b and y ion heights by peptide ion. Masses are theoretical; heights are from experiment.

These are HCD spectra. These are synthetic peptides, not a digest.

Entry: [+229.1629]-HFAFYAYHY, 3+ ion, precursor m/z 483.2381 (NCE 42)
182.081 3 y1
184.118 7 b1^2
257.652 7 b2^2
293.171 5 b3^2
319.140 28 y2
366.705 2 b4^2
367.229 100 b1
482.203 3 y3
514.298 26 b2
553.241 3 y4
585.335 27 b3
716.304 1 y5
732.403 14 b4
895.466 3 b5
966.503 1 b6

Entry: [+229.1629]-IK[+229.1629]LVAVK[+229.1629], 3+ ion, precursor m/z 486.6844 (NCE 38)
343.254 27 b1
350.760 60 b2^2
376.276 56 y1
407.302 95 b3^2
456.836 100 b4^2
475.344 38 y2
492.355 79 b5^2
541.889 26 b6^2
546.381 100 y3
558.399 60 y6^2
645.450 37 y4
700.512 4 b2
758.534 25 y5
813.596 6 b3
912.665 7 b4
983.702 7 b5
1082.770 3 b6

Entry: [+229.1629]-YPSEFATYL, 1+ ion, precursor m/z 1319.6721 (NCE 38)
295.165 5 y2
393.234 100 b1
490.286 6 b2
577.318 15 b3
706.361 48 b4
853.429 25 b5
924.466 12 b6
1025.514 5 b7

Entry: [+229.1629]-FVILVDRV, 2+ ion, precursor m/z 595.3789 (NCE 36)
118.086 2 y1
274.187 100 y2
377.239 47 b1
389.214 5 y3
476.307 45 b2
488.283 3 y4
536.839 30 b7^2
589.391 65 b3
601.367 13 y5
702.475 62 b4
714.451 31 y6
801.544 20 b5
813.519 25 y7
916.570 46 b6

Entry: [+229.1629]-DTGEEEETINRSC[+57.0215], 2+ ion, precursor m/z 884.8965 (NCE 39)
179.048 23 y1
266.081 29 y2
345.197 100 b1
422.182 14 y3
446.245 23 b2
503.266 21 b3
536.225 15 y4
632.309 50 b4
649.309 11 y5
750.356 31 y6
752.360 11 b11^2
761.352 53 b5
795.876 5 b12^2
879.399 18 y7
890.394 45 b6
1008.441 15 y8
1019.437 36 b7
1120.484 22 b8
1137.484 13 y9
1233.568 3 b9
1266.527 3 y10
1323.548 10 y11
1347.611 4 b10
1424.596 31 y12

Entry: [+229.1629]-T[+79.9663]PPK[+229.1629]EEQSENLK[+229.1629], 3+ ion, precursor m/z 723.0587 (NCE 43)
376.276 100 y1
411.184 42 b1
489.360 27 y2
603.403 27 y3
732.445 12 y4
781.943 6 y9^2
819.477 21 y5
830.470 26 y10^2
878.996 34 y11^2
947.536 14 y6
1076.578 12 y7
1205.621 7 y8

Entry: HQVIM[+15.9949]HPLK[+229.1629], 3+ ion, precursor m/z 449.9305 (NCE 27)
266.125 23 b2
293.710 100 y3^2
313.160 3 b5^2
362.239 14 y4^2
365.193 8 b3
376.276 42 y1
381.689 23 b6^2
435.757 10 y5^2
478.277 9 b4
486.758 3 b8^2
489.360 26 y2
492.299 11 y6^2
541.833 37 y7^2
586.413 79 y3
605.863 26 y8^2
625.313 22 b5
723.471 4 y4
762.372 20 b6

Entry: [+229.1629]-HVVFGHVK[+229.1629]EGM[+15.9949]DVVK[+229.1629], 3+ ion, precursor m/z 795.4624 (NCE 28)
367.229 100 b1
376.276 75 y1
453.761 6 b6^2
466.298 76 b2
475.344 30 y2
565.366 44 b3
574.413 50 y3
681.924 17 b8^2
689.440 18 y4
690.402 11 y8^2
712.434 23 b4
746.445 26 b9^2
769.456 23 b5
808.466 5 y10^2
893.496 8 y6
905.987 11 b12^2
906.515 29 b6
910.511 11 y12^2
955.522 7 b13^2
960.045 9 y13^2
1005.583 22 b7
1009.579 10 y14^2

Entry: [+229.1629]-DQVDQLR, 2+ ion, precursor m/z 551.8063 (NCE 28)
175.119 34 y1
288.203 3 y2
345.197 24 b1
416.262 100 y3
473.256 9 b2
531.289 6 y4
572.324 15 b3
630.357 4 y5
687.351 100 b4
758.416 20 y6
815.410 24 b5
928.494 14 b6

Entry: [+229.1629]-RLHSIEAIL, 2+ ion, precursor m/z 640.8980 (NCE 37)
132.102 2 y1
245.186 3 y2
362.227 9 b4^2
386.271 2 b1
418.769 9 b5^2
483.290 100 b6^2
499.355 1 b2
518.809 80 b7^2
575.351 14 b8^2
636.414 2 b3
723.446 2 b4
836.530 1 b5
965.573 10 b6
1036.610 9 b7